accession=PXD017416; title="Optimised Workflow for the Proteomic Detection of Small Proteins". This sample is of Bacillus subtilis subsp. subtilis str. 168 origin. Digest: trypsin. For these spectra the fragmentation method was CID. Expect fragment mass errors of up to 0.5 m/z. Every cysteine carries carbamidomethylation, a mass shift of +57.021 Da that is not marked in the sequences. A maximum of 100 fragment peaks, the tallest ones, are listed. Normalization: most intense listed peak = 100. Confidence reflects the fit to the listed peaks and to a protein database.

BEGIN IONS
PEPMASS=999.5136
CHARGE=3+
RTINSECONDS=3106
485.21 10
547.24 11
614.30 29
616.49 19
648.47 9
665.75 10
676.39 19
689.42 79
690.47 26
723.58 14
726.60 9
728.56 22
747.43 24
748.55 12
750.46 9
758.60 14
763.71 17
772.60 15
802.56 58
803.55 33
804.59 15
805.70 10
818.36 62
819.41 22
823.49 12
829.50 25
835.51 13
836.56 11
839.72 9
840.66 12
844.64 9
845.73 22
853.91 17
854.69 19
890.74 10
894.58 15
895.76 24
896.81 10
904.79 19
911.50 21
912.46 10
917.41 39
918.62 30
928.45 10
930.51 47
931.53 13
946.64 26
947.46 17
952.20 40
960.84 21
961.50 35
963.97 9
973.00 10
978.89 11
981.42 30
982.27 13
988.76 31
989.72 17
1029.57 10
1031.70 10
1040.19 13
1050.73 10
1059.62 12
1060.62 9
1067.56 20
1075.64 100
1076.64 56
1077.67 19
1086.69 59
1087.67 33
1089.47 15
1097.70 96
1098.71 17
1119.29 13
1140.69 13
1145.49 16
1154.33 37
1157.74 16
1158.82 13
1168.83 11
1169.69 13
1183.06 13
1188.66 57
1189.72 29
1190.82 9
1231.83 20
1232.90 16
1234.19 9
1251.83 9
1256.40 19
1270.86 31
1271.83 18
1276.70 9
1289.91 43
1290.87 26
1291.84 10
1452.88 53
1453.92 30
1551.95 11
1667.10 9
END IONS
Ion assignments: y6 689.42, y7 802.56, y8 917.41, y9 988.76, y10 1075.64, y11 1188.66, y13 1452.88, y14 1551.95, b4 547.24, b5 676.39, b6 747.43, b7 818.36, b8 946.64, b9 1059.62, b11 1231.83, b11++ 616.49, b14++ 772.60, b16++ 904.79, b19++ 1040.19, b20++ 1097.70, b21++ 1154.33, b17-H2O++ 952.20, y12 or y24++ 1289.91, y6 13C 690.47, b6 13C 748.55, y7 13C 803.55, b7 13C 819.41, b8 13C 947.46, y9 13C 989.72, b9 13C 1060.62, y10 13C 1076.64, y11 13C 1189.72, b11 13C 1232.90, y13 13C 1453.92
Shortlist:
1. RFNEEAAKLGDVNVYTISADLPFAQAR selected as M+1: 75%
2. RFNEEAAKLGDVN(deam)VYTISADLPFAQAR: 15%
Protein: Thiol peroxidase (tpx, P80864)
Position in protein: 66-92
Organism: Bacillus subtilis
Precursor neutral mass: 2995.519 Da (M+1 peak)